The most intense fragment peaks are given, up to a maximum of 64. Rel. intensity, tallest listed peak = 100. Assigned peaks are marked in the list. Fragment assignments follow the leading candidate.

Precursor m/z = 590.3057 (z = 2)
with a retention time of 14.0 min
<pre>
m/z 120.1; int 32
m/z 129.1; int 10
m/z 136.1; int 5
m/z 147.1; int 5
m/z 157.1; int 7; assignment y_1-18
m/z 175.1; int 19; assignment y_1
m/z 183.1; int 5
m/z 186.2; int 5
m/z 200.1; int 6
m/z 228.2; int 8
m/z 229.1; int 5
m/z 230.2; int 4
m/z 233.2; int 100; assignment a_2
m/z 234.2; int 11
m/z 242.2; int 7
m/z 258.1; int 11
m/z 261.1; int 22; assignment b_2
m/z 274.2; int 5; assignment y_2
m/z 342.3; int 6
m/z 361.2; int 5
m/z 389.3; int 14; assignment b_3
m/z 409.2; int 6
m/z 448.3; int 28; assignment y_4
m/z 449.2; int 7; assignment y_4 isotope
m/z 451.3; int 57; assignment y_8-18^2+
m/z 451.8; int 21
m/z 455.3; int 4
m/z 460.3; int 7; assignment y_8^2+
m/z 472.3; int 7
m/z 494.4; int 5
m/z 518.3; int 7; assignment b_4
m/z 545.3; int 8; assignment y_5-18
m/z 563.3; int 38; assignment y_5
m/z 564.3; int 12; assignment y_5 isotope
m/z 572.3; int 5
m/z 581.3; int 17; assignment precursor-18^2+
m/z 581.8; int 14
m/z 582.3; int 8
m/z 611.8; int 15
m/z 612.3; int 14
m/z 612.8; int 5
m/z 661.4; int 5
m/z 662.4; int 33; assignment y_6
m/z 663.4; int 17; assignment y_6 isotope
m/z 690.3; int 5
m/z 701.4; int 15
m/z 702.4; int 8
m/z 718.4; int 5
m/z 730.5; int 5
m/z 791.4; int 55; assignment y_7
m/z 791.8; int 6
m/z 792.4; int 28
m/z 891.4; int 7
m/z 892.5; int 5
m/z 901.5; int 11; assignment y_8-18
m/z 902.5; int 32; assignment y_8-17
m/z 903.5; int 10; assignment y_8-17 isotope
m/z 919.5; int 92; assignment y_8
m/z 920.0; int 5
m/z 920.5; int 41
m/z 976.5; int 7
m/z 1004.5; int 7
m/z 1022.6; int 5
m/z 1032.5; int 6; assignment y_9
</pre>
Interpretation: FIQEVDSSVR (confident)
Chemical formula: C51H82N14O18 | Calculated monoisotopic mass: 1178.5932 Da | Intensity explained: 61% | Protein match: Carboxypeptidase regulatory-like domain-containing protein (Nmar_1329, A9A2I6) | Location: 204-213 | Species: Nitrosopumilus maritimus | Residues the ladder does not order: none

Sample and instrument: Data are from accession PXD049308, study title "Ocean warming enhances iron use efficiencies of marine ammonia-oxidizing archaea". Biological source: Nitrosopumilus maritimus SCM1. Sample details: strain: SCM1; material: whole cells; medium: trace metal clean medium with 1 mM ammonia. For digestion, trypsin was used. The experiment used Orbitrap Fusion as its mass spectrometer. Fragment masses are of low resolution, good to about 0.5 m/z.